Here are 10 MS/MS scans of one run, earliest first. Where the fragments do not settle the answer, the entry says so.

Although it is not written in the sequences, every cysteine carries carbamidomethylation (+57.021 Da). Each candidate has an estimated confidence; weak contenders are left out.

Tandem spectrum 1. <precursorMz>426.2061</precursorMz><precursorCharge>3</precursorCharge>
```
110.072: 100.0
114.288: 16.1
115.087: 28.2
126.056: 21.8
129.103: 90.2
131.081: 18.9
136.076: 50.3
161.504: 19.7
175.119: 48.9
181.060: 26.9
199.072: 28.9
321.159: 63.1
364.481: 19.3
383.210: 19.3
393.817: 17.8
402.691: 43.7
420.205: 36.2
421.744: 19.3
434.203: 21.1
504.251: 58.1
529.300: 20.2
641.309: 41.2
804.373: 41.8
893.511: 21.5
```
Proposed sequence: QSGTVYHNSQR
Confidence: probable
Peak labels: {"175.12": "y1", "504.25": "y4", "641.31": "y5", "321.16": "y5 2+", "804.37": "y6", "402.69": "y6 2+", "199.07": "b2-NH3", "420.21": "parent-H2O 3+", "110.07": "imm H", "136.08": "imm Y"}

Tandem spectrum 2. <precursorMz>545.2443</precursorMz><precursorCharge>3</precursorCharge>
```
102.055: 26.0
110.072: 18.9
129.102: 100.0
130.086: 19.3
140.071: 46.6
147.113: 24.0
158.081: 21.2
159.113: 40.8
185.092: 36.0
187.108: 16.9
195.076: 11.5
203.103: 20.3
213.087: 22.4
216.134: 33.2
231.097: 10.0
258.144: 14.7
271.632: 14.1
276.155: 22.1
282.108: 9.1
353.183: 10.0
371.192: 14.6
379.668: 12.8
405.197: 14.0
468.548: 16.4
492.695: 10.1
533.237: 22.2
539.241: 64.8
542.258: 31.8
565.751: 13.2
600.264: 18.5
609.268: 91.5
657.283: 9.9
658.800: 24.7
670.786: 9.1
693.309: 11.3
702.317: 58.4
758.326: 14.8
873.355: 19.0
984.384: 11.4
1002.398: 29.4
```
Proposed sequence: ETSVSKEDTDHEEK
Confidence: confident
Peak labels: {"147.11": "y1", "276.16": "y2", "405.20": "y3", "203.10": "y3 2+", "542.26": "y4", "271.63": "y4 2+", "657.28": "y5", "758.33": "y6", "379.67": "y6 2+", "873.36": "y7", "1002.40": "y8", "565.75": "y9 2+", "609.27": "y10 2+", "658.80": "y11 2+", "702.32": "y12 2+", "468.55": "y12 3+", "231.10": "b2", "129.10": "y1-H2O", "130.09": "y1-NH3", "258.14": "y2-H2O", "984.38": "y8-H2O", "492.70": "y8-H2O 2+", "600.26": "y10-H2O 2+", "693.31": "y12-H2O 2+", "213.09": "b2-H2O", "670.79": "b12-H2O 2+", "102.06": "a1", "539.24": "parent-H2O 3+", "159.11": "internal SV-CO", "187.11": "internal SV", "216.13": "internal SK", "110.07": "imm H"}

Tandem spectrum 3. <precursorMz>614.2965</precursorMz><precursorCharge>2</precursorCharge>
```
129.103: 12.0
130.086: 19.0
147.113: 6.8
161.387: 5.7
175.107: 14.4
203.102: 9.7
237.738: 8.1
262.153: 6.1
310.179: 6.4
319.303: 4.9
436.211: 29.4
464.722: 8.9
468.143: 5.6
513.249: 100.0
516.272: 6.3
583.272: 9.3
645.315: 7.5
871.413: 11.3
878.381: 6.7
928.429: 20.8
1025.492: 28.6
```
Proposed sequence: TTPGPEEGPSQK
Confidence: confident
Peak labels: {"147.11": "y1", "516.27": "y5", "645.32": "y6", "871.41": "y8", "436.21": "y8 2+", "928.43": "y9", "464.72": "y9 2+", "1025.49": "y10", "513.25": "y10 2+", "203.10": "b2", "583.27": "b6", "129.10": "y1-H2O", "130.09": "y1-NH3", "175.11": "a2"}

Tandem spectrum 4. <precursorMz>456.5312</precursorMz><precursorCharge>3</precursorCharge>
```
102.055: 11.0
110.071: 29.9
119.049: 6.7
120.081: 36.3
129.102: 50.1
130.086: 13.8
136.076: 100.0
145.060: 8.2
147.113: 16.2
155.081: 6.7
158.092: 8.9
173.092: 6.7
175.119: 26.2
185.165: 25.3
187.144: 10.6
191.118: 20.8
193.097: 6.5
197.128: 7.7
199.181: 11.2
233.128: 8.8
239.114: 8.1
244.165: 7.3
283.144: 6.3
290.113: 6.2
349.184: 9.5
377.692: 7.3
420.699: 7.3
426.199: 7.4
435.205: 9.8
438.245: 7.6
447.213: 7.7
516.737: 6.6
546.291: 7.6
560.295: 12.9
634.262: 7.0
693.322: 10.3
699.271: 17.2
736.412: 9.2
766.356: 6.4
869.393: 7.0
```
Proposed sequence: no confident match

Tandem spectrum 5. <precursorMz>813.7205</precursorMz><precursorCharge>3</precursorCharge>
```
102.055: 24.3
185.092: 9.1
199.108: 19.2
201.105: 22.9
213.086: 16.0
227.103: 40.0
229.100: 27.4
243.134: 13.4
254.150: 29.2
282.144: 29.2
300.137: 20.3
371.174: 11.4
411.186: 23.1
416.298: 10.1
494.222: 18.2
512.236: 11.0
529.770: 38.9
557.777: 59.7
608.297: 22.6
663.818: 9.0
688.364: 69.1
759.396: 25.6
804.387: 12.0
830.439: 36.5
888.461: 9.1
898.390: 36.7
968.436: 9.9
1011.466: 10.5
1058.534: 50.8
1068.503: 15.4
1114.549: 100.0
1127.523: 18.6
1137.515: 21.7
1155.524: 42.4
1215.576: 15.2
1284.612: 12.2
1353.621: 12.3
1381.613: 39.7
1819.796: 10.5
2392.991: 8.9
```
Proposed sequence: ARGPEEEEIGSPEPMAAPASASQK
Confidence: probable
Peak labels: {"688.36": "y7", "759.40": "y8", "830.44": "y9", "1058.53": "y11", "529.77": "y11 2+", "1284.61": "y13", "898.39": "b8", "1011.47": "b9", "1068.50": "b10", "1155.52": "b11", "1381.61": "b13", "1353.62": "y14-H2O", "1137.52": "b11-H2O", "185.09": "internal SP", "199.11": "internal PE-CO", "201.11": "internal PM-CO", "227.10": "internal PE", "229.10": "internal PM", "243.13": "internal EI", "300.14": "internal PMA", "371.17": "internal PMAA", "411.19": "internal SPEP", "102.06": "imm E"}

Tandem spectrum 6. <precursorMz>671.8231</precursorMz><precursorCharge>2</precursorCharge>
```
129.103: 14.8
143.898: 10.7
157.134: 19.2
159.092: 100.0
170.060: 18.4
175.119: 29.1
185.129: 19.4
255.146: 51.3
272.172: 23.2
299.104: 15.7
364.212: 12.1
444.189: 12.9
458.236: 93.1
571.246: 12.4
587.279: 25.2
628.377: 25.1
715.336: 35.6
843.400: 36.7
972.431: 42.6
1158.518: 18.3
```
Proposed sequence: LAWEQQEPGER
Confidence: confident
Peak labels: {"175.12": "y1", "458.24": "y4", "587.28": "y5", "715.34": "y6", "843.40": "y7", "972.43": "y8", "1158.52": "y9", "185.13": "b2", "571.25": "y9-NH3 2+", "157.13": "a2", "444.19": "internal WEQ", "159.09": "imm W"}

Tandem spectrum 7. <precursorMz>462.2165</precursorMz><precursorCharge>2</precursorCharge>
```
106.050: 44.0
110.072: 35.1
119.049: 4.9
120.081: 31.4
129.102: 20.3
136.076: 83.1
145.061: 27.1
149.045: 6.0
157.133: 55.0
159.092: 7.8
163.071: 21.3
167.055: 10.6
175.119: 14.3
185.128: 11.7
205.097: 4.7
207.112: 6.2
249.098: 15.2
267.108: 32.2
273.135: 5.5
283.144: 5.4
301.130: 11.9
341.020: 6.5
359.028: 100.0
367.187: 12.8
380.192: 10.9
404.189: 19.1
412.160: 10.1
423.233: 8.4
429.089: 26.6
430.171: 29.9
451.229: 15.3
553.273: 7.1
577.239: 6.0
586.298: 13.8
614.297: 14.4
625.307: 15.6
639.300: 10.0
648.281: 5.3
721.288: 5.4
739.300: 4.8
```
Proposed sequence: unknown

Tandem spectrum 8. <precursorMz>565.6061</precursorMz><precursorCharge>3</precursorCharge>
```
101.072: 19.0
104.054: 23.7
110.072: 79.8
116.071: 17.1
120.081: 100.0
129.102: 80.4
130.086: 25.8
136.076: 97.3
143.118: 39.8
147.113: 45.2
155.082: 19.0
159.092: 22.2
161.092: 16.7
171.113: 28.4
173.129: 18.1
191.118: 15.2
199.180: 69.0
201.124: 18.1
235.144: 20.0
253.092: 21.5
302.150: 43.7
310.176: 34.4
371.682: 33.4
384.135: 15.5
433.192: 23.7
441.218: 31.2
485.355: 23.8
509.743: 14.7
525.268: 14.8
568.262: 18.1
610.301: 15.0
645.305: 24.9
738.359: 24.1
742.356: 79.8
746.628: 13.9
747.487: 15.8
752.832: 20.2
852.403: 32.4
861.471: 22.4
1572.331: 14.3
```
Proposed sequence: LLDHMQNTPGFMYK
Confidence: confident
Peak labels: {"147.11": "y1", "310.18": "y2", "441.22": "y3", "645.31": "y5", "742.36": "y6", "371.68": "y6 2+", "610.30": "b5", "738.36": "b6", "852.40": "b7", "129.10": "y1-H2O", "130.09": "y1-NH3", "199.18": "a2", "155.08": "internal PG", "253.09": "internal DH", "302.15": "internal PGF", "384.14": "internal DHM", "433.19": "internal PGFM", "101.07": "imm Q", "104.05": "imm M", "110.07": "imm H", "120.08": "imm F", "136.08": "imm Y"}

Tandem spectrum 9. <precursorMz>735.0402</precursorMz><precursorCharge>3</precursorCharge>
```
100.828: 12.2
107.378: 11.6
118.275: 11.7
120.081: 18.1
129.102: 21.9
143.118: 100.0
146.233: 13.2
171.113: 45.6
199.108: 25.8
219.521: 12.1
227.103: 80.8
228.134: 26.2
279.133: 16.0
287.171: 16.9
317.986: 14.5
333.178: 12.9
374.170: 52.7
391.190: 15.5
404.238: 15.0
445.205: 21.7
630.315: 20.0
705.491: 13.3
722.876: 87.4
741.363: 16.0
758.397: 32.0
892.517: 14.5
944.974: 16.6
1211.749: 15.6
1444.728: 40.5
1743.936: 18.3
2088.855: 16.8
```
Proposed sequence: not identified

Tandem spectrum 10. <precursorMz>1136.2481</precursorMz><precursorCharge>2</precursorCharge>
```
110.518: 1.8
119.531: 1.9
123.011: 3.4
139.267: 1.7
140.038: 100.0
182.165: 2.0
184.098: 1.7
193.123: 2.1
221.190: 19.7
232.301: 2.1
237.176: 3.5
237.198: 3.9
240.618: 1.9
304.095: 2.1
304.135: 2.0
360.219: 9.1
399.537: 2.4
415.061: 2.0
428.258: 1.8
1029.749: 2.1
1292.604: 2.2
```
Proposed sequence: no confident match

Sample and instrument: The sample was obtained from Homo sapiens. The study tests whether the SELENON p.Arg189Ter nonsense variant undergoes translational readthrough by looking for peptides downstream of the premature stop codon. HEK293 cells expressing wild-type or R189* SELENON, grown with sodium selenite, were analysed as whole-cell lysates and as FLAG immunoprecipitates, one run each. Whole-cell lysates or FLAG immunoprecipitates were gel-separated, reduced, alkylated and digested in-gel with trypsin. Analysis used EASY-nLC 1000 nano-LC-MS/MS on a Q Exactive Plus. Recorded for this sample: strain: HEK293; material: cultured cells; genotype: expressing wild-type SELENON (FLAG-tagged); treatment: sodium selenite; dose: 1 µM; extract: whole-cell lysate, gel-separated. Digestion: trypsin. Fragmentation method: HCD.